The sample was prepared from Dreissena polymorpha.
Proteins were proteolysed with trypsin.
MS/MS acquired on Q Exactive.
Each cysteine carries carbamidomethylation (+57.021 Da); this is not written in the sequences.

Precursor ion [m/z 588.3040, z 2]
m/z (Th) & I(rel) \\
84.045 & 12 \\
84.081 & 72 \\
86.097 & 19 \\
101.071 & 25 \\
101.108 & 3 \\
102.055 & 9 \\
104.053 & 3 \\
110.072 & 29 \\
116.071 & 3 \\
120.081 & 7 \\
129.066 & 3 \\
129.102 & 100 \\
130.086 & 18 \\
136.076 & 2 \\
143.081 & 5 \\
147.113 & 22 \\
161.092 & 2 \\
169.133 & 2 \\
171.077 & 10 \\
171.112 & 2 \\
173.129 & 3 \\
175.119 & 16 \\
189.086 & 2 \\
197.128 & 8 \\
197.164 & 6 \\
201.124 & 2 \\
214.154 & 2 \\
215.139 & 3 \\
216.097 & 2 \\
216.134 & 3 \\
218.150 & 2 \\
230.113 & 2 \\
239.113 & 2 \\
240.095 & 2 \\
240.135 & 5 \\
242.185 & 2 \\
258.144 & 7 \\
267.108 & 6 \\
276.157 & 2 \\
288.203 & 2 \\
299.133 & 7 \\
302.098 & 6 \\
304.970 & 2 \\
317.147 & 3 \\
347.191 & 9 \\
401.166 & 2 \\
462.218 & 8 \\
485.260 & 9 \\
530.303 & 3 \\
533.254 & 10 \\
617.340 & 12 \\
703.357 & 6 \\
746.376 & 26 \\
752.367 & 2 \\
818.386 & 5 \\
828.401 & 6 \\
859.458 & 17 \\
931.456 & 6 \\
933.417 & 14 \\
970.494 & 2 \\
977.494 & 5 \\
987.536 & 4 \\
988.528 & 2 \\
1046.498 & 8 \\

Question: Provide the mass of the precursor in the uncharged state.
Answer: 1174.593 Da, from (m/z − 1.00728) × 2.

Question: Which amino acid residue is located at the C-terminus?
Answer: That is arginine (R).

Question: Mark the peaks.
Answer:
m/z 175.119: y1
m/z 288.203: y2
m/z 530.303: y4
m/z 617.340: y5
m/z 746.376: y6
m/z 859.458: y7
m/z 987.536: y8
m/z 189.086: b2
m/z 317.147: b3
m/z 970.494: y8-NH3
m/z 485.260: y8-H2O^2
m/z 171.077: b2-H2O
m/z 299.133: b3-H2O
m/z 161.092: a2
m/z 84.045: imm. E-H2O
m/z 86.097: imm. L/I
m/z 101.071: imm. Q
m/z 102.055: imm. E

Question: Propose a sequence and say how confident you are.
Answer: STQIESQNLR (99%)